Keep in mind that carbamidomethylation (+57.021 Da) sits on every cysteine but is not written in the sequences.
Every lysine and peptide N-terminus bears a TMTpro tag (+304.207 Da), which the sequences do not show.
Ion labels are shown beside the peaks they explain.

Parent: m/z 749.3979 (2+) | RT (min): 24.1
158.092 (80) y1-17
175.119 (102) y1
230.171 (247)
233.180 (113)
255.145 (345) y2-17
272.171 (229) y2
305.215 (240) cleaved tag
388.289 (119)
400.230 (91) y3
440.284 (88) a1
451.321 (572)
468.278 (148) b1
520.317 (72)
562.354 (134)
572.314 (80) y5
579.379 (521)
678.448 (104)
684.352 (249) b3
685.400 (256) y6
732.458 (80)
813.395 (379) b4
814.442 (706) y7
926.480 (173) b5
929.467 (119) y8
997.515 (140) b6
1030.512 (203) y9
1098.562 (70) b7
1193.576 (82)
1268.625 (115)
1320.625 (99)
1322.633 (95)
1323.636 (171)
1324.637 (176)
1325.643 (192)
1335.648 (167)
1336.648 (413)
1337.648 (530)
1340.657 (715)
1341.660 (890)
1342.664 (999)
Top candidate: YTDELATQPR [very strong, 99%]
Theoretical neutral mass: 1496.7796 Da
Explained intensity: 36%
Bonds covered: 9 of 9
Protein: Ubiquitin carboxyl-terminal hydrolase 1 (USP1, O94782)
Residues: 170-179
Observed mass: 1496.781 Da
Order not fixed by the main ion series: none

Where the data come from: Origin (species): Homo sapiens. Conditions of this sample: material: cells. Proteins were proteolysed with trypsin. The spectra were recorded with HCD fragmentation.